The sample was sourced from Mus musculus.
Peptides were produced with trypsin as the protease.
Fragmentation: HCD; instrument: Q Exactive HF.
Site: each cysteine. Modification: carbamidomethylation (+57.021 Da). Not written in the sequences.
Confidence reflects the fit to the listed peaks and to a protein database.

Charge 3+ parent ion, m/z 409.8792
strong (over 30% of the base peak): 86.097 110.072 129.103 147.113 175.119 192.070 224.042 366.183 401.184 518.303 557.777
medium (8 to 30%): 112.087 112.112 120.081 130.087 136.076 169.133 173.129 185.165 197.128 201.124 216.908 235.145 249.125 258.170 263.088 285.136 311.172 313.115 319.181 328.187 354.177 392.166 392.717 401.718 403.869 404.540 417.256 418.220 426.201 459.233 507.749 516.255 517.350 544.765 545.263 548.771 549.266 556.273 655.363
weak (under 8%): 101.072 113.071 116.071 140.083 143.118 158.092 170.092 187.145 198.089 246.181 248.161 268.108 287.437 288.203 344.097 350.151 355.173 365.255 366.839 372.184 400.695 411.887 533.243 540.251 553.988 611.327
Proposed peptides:
* [Delta:H(2)C(2)]-LGNDFHTNKR: probable
Theoretical neutral mass: 1226.6156 Da
Mass error: +0.1 ppm
Explained intensity: 36%
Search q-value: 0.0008
From protein: Small ribosomal subunit protein eS17 (Rps17, P63276)
Residues: 24-33
Precursor neutral mass: 1226.616 Da
Residues whose order the peaks leave open: N8-K9
Marked peaks: 86.097 [imm L/I], 110.072 [imm H], 112.087 [imm R-NH3], 112.112 [a1], 120.081 [imm F], 158.092 [y1-NH3], 169.133 [a2], 175.119 [y1], 197.128 [b2], 311.172 [b3], 319.181 [y5-H2O++], 328.187 [y5++], 392.717 [y6-H2O++], 401.718 [y6++], 417.256 [y3], 426.201 [b4], 459.233 [y7++], 516.255 [y8++], 518.303 [y4], 544.765 [y9++], 545.263 [y9++ iso1], 655.363 [y5]